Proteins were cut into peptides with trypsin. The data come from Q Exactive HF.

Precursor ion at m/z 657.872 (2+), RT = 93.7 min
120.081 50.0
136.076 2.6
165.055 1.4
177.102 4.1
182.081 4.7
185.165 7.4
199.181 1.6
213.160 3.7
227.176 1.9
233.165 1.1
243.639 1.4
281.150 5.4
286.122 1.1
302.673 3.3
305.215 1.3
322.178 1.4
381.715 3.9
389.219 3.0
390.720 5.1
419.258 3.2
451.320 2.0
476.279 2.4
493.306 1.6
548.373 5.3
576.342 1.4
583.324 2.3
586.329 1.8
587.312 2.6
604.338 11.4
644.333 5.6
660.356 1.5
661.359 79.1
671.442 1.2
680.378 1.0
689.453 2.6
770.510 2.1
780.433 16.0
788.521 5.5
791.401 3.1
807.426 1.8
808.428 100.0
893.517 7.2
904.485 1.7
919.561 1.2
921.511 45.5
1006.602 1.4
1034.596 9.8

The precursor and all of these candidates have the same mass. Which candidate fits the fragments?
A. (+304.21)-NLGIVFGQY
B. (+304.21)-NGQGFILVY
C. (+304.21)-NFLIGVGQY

B. b and y ions matched in the spectrum: 2 for A, 9 for B and 2 for C.

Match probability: 0.99
Peak annotations: 120.081 F immonium, 136.076 Y immonium, 182.081 y1, 185.165 int. LV-CO, 199.181 int. IL-CO, 213.160 int. LV, 227.176 int. IL, 281.150 y2, 305.215 cleaved tag, 419.258 b1, 476.279 b2, 576.342 a3, 586.329 b3-H2O, 587.312 b3-NH3, 604.338 b3, 644.333 b4-NH3, 661.359 b4, 780.433 a5, 791.401 b5-NH3, 808.428 b5, 893.517 a6, 904.485 b6-NH3, 921.511 b6, 1006.602 a7, 1034.596 b7